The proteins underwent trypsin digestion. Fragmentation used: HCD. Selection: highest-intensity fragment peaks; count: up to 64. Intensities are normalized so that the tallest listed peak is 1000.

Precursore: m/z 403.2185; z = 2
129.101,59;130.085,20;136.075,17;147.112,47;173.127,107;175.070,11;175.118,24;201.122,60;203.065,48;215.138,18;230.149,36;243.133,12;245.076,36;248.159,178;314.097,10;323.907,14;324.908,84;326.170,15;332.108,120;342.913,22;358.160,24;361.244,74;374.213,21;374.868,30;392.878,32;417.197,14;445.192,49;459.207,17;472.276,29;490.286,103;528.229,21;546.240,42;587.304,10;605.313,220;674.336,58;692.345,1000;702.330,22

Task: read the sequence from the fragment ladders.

Charge 2+ and m/z 403.2185 put the neutral mass of the precursor at 804.422 Da.

We read the y series from the C-terminus, starting from water plus a proton (19.018):
y1 147.112: +128.094 = K
y2 248.159: +101.047 = T
y3 361.244: +113.085 = L/I
y4 490.286: +129.042 = E
y5 605.313: +115.027 = D
y6 692.345: +87.032 = S
Subtracting the last y ion from MH+: 113.08 = L/I

Starting from a proton (1.007), the b series reads from the N-terminus:
b2 201.122: +200.115 = a gap consistent with L/I + S, or T + V
b4 445.192: +244.070 = a gap consistent with D + E, or M(+15.99) + P
(MH+ - H2O) less the final b ion: 342.23 = a stretch that the mass alone does not identify

The matched sequence, ISDELTK, has a theoretical mass of 804.423 Da. Telling L from I takes more than these masses.

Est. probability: 0.99
Peaks accounted for:
- 147.112: y1
- 248.159: y2
- 361.244: y3
- 490.286: y4
- 605.313: y5
- 692.345: y6
- 201.122: b2
- 445.192: b4
- 129.101: y1-H2O
- 130.085: y1-NH3
- 230.149: y2-H2O
- 472.276: y4-H2O
- 587.304: y5-H2O
- 674.336: y6-H2O
- 173.127: a2
- 417.197: a4
- 175.070: internal SD-CO
- 203.065: internal SD
- 215.138: internal LT
- 243.133: internal EL
- 245.076: internal DE
- 314.097: internal SDE-H2O
- 332.108: internal SDE
- 358.160: internal DEL
- 459.207: internal DELT